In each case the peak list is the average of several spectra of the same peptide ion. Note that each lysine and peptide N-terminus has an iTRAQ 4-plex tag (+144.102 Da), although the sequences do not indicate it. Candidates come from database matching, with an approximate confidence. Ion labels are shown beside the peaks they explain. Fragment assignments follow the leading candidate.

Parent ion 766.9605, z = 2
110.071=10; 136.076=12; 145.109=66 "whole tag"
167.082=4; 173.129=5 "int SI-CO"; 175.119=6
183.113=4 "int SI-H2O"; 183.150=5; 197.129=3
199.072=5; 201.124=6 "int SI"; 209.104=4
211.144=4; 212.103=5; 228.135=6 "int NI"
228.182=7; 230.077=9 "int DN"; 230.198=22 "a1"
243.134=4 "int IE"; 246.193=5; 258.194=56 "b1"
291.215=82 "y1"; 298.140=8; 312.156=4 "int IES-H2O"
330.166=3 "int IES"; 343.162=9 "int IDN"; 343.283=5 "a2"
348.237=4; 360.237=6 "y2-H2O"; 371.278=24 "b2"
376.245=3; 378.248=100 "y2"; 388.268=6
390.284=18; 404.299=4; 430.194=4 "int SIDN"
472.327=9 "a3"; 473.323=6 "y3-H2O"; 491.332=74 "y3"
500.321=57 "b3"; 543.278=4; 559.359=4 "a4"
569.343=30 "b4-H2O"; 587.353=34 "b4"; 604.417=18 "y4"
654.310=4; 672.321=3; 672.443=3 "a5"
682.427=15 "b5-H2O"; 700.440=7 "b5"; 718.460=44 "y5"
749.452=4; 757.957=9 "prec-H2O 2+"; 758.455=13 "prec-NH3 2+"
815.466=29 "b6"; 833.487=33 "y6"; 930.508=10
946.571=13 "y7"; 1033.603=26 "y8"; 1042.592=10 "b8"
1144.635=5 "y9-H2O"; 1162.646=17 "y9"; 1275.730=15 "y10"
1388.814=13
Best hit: LIESIDNILSK
Match confidence: 0.99
Mods: only the fixed ones
Theoretical neutral mass: 1531.9065 Da

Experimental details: Species: Plasmodium falciparum. Fragmented by HCD.